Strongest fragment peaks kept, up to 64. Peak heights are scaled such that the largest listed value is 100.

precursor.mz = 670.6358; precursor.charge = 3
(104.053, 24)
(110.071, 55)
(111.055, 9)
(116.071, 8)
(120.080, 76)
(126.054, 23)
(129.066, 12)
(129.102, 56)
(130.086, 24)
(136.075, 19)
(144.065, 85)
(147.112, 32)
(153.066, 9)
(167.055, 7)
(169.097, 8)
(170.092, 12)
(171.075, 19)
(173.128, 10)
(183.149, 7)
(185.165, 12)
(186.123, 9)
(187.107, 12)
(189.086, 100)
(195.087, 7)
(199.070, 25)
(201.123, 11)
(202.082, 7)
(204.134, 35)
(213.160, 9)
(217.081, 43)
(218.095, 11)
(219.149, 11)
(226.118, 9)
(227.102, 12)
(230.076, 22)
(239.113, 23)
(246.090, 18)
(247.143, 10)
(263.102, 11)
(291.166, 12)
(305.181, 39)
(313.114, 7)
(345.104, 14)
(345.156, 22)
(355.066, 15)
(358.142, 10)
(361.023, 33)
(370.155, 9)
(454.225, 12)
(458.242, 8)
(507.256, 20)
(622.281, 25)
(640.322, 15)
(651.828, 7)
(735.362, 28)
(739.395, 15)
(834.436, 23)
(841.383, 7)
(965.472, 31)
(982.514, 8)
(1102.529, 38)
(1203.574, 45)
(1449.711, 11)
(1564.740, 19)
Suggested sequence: DTNDDFVTHMVIDAMTGK (confidence 0.99)
Mods: none
Molecular formula: C84H132N22O31S2
Error: -0.7 ppm
Matched intensity: 68%
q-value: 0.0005
Neutral mass: 2008.886 Da
Stretches of unproven order: D1-T2, N3-D4, A14-M15
Marked peaks:
104.053	imm M
110.071	imm H
120.080	imm F
129.102	y1-H2O
130.086	y1-NH3
147.112	y1
173.128	internal VT-CO
185.165	internal VI-CO
186.123	y2-H2O
187.107	y2-NH3
189.086	a2
199.070	b2-H2O
201.123	internal VT
202.082	internal ND-CO
204.134	y2
213.160	internal VI
217.081	b2
219.149	internal FV-CO
230.076	internal ND
239.113	internal TH
247.143	internal FV
263.102	internal DF
305.181	y3
313.114	b3-H2O
345.104	internal NDD
370.155	internal THM
507.256	y5
622.281	y6
651.828	y12^2
735.362	y7
834.436	y8
965.472	y9
1102.529	y10
1203.574	y11
1449.711	y13
1564.740	y14

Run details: Protein cleavage by trypsin. The peptides were measured on Q Exactive. Peaks come from MaxQuant's processed lists, in which most multiply charged fragments are given as 1+.